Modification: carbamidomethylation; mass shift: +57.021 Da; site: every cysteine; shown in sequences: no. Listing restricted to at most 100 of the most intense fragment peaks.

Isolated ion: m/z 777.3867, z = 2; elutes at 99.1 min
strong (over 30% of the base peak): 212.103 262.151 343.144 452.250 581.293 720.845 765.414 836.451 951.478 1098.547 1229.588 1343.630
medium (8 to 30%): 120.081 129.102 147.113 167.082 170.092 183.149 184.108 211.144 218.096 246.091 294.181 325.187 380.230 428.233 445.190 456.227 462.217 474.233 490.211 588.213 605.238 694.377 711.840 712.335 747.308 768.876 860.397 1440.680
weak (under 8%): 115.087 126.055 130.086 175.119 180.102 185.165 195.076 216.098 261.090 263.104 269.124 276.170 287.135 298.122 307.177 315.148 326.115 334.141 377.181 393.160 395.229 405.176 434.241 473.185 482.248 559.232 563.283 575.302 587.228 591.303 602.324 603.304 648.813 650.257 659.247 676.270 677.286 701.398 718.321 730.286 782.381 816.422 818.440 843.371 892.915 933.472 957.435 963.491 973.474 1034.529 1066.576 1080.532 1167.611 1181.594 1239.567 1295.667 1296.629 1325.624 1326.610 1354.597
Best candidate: IPNMFDAAIEGTFK
How sure: 99%
Lower-ranked matches: none
Formula: C71H108N16O21S
Calculated mass: 1552.7596 Da
Precursor mass error: -0.5 ppm
Intensity explained: 78%
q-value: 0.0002
Order not fixed by the main ion series: none
Ion assignments:
immonium F	120.081
y1-H2O	129.102
y1-NH3	130.086
y1	147.113
a2	183.149
internal-PN-CO	184.108
b2	211.144
internal-PN	212.103
internal-NM-CO	218.096
internal-NM	246.091
internal-FD	263.104
y2-H2O	276.170
y2	294.181
b3-H2O	307.177
b3	325.187
internal-FDA	334.141
internal-PNM	343.144
internal-NMF	393.160
y3	395.229
internal-FDAA	405.176
a4	428.233
y4-H2O	434.241
y4	452.250
b4	456.227
internal-PNMF	490.211
y5-H2O	563.283
y5	581.293
internal-PNMFD	605.238
y6	694.377
y13-H2O++	711.840
y13-NH3++	712.335
b6	718.321
y13++	720.845
y7	765.414
parent-NH3++	768.876
y8-H2O	818.440
y8	836.451
b8-NH3	843.371
b8	860.397
y9-H2O	933.472
y9	951.478
b9	973.474
y10-H2O	1080.532
y10	1098.547
y11	1229.588
y12-H2O	1325.624
y12-NH3	1326.610
y12	1343.630
y13	1440.680

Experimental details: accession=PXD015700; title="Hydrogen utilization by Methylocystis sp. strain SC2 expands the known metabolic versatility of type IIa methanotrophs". Taxonomy: Methylocystis hydrogenophila. enzyme=trypsin. Data were collected on Q Exactive.